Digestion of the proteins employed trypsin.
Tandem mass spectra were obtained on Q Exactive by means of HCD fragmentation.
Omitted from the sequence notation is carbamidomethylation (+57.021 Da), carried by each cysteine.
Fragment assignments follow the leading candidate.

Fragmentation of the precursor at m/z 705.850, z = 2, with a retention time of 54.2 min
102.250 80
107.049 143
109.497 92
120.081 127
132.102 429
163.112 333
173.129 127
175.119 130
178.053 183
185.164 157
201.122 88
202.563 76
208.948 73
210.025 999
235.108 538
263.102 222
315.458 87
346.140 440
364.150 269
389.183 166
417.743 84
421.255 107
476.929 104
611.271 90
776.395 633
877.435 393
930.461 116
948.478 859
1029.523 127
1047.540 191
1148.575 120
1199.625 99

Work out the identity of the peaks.
- y1 +R, 175.12
- y3 +FV, 421.26
- y6 +PEE, 776.40
- y7 +T, 877.44
- y8 +A, 948.48
- y9 +V, 1047.54
- y10 +T, 1148.58
- b2 +DF, 263.10
- b3 +T, 364.15
- y8-H2O, 930.46
- y9-H2O, 1029.52
- b3-H2O, 346.14
- a2, 235.11
- internal-TV-CO, 173.13
- internal-TV, 201.12
- immonium F, 120.08

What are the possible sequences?
* DFTVATPEEFVR	0.99

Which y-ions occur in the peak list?
y1, y3, y6, y7, y8, y9 and y10.

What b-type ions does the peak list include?
b2 and b3.

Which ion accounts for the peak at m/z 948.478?
m/z 948.478, ion y8, the last 8 residues (ATPEEFVR), charge 1+.